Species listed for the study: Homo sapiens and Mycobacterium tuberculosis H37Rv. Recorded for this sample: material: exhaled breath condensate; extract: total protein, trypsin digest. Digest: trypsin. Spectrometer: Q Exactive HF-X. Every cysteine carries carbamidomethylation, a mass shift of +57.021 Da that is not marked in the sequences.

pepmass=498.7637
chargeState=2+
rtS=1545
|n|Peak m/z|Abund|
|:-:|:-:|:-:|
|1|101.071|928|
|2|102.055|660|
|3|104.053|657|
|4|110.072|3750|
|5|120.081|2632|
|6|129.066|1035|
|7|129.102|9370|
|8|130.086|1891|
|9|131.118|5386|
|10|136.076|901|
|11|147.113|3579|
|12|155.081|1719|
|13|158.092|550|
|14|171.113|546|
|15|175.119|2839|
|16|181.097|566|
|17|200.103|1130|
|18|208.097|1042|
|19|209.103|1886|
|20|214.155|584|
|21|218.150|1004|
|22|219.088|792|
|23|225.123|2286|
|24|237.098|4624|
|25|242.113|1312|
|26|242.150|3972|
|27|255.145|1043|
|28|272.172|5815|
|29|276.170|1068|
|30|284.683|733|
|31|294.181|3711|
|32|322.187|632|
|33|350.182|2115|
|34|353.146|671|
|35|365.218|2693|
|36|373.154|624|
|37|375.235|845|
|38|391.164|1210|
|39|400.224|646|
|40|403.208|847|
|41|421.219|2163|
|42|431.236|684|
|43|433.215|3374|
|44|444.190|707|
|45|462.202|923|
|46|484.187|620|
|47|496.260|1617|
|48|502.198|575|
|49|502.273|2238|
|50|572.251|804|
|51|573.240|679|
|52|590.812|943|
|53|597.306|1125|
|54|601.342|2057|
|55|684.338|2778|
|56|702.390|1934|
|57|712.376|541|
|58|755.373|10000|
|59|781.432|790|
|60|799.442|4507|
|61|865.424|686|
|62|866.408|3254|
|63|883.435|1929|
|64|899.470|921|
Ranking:
#1 IQASTMAFK, 0.99
Mods: none
Intensity explained: 48%
Bond coverage: 8 of 8
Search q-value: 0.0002
Protein: Transgelin-2 (TAGLN2, P37802)
Protein positions: 80-88
Neutral mass: 995.513 Da
Order not shown by the fragments: none
Assigned peaks: 101.071 imm. Q | 104.053 imm. M | 120.081 imm. F | 129.102 y1-H2O+ | 130.086 y1-NH3+ | 147.113 y1+ | 214.155 a2+ | 225.123 b2-NH3+ | 242.150 b2+ | 276.170 y2-H2O+ | 294.181 y2+ | 365.218 y3+ | 391.164 ASTM internal | 433.215 y8-H2O++ | 496.260 y4+ | 597.306 y5+ | 684.338 y6+ | 755.373 y7+ | 865.424 y8-H2O+ | 866.408 y8-NH3+ | 883.435 y8+